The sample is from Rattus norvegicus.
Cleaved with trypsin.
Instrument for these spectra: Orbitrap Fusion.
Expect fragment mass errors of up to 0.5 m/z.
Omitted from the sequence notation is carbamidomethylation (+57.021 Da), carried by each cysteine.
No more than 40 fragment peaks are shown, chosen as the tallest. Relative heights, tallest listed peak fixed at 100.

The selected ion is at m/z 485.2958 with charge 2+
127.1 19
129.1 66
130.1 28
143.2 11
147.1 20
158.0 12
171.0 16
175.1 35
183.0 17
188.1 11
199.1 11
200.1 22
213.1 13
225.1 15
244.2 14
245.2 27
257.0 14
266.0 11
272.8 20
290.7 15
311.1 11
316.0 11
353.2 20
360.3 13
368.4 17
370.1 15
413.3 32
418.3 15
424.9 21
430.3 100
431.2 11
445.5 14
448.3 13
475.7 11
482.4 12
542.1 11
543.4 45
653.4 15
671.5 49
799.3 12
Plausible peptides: {"VAQKLPASR": 0.99}
Formula: C42H76N14O12 | Calculated mass: 968.5767 Da | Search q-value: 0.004 | Source protein: Ras association (RalGDS/AF-6) and pleckstrin homology domains 1 (Raph1, A0A8I6A272) | Neutral mass: 968.577 Da | Order not fixed by the main ion series: V1-A2, P6-S8
Assignments: [(175.1, "y1"), (430.3, "y4"), (543.4, "y5"), (671.5, "y6"), (171.0, "b2"), (244.2, "y2-18"), (245.2, "y2-17"), (413.3, "y4-17"), (143.2, "a2"), (431.2, "y4 isotope")]